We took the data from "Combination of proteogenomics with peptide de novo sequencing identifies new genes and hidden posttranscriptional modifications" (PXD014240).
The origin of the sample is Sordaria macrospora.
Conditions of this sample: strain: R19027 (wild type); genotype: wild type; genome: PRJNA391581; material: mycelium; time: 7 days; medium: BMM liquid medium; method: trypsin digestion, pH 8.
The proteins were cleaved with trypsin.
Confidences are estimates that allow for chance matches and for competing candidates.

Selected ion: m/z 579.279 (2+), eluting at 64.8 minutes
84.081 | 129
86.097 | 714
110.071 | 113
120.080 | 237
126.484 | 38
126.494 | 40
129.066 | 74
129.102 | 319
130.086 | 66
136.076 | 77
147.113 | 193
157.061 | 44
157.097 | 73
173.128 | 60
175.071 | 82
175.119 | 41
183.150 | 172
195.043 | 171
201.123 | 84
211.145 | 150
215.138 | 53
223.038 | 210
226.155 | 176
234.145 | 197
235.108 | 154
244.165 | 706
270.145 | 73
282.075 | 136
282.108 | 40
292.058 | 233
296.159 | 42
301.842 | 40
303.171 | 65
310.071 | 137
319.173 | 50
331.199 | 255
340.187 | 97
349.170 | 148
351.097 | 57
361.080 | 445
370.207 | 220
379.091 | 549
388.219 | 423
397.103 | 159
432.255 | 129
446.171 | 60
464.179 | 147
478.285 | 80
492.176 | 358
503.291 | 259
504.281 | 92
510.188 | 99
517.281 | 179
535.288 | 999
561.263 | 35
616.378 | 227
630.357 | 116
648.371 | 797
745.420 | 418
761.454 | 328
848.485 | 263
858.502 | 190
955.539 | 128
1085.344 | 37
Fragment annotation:
* 84.08 = Imm-K-NH3
* 86.10 = Imm-L/I
* 120.08 = Imm-F
* 129.10 = y1-H2O+
* 130.09 = y1-NH3+
* 147.11 = y1+
* 157.06 = SS-H2O internal
* 173.13 = SL-CO internal
* 175.07 = SS internal
* 195.04 = a2+
* 201.12 = SL internal
* 223.04 = b2+
* 226.16 = y2-H2O+
* 244.17 = y2+
* 282.08 = a3+
* 292.06 = b3-H2O+
* 310.07 = b3+
* 331.20 = y3+
* 370.21 = y4-H2O+
* 379.09 = b4-H2O+
* 388.22 = y4+
* 397.10 = b4+
* 492.18 = b5-H2O+
* 510.19 = b5+
* 517.28 = y5-H2O+
* 535.29 = y5+
* 630.36 = y6-H2O+
* 648.37 = y6+
* 761.45 = y7+
* 848.49 = y8+
ID: C(triox)ASSLLFGSPK (high, 85%) or other (very low, 15%)
Modified residues: trioxidation on C1; Matched intensity: 68%; Species: Sordaria macrospora; Residues the ladder does not order: C1-A2